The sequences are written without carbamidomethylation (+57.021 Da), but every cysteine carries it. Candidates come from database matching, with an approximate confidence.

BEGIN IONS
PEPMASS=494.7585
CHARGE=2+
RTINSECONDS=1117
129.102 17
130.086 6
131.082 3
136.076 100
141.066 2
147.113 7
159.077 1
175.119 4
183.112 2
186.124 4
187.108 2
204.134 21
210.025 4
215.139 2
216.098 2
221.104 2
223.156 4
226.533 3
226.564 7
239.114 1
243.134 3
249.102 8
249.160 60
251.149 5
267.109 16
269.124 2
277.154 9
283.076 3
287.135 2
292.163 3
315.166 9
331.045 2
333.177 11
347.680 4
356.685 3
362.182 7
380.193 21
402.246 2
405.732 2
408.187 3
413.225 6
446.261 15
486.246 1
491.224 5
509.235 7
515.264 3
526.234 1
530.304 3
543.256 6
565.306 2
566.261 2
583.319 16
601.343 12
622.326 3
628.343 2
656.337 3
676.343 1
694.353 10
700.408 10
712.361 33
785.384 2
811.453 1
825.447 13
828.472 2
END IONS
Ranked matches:
#1 YIEHIEGK 0.99
Modified residues: none
Chemical formula: C45H69N11O14
Explained intensity: 82%
Bonds covered: 7 of 7
Protein: 4Fe-4S dicluster domain-containing protein (CBS1_01715, A0ABX5QUE9)
Observed mass: 987.502 Da
Specificity: one end was not made by the enzyme
Residues whose order the peaks leave open: none
Identified fragments: 147.113 is y1; 204.134 is y2; 333.177 is y3; 446.261 is y4; 583.319 is y5; 292.163 is y5(2+); 712.361 is y6; 356.685 is y6(2+); 825.447 is y7; 413.225 is y7(2+); 277.154 is b2; 543.256 is b4; 656.337 is b5; 785.384 is b6; 129.102 is y1-H2O; 130.086 is y1-NH3; 186.124 is y2-H2O; 187.108 is y2-NH3; 315.166 is y3-H2O; 565.306 is y5-H2O; 694.353 is y6-H2O; 347.680 is y6-H2O(2+); 249.160 is a2; 515.264 is a4; 628.343 is a5; 486.246 is prec-NH3(2+); 215.139 is internal IE-CO; 223.156 is internal HI-CO; 239.114 is internal EH-CO; 243.134 is internal IE; 251.149 is internal HI; 267.109 is internal EH; 362.182 is internal IEH-H2O; 380.193 is internal IEH; 509.235 is internal EHIE; 136.076 is imm(Y)

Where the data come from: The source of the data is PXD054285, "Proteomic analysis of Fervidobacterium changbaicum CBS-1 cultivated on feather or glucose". Organism: Fervidobacterium changbaicum. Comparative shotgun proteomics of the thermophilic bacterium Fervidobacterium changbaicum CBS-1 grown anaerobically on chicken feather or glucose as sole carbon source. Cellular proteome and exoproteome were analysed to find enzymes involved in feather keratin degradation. Sample details: strain: CBS-1; genome: CP026721. For digestion, trypsin was used. What were the spectra measured on? Orbitrap Exploris 480.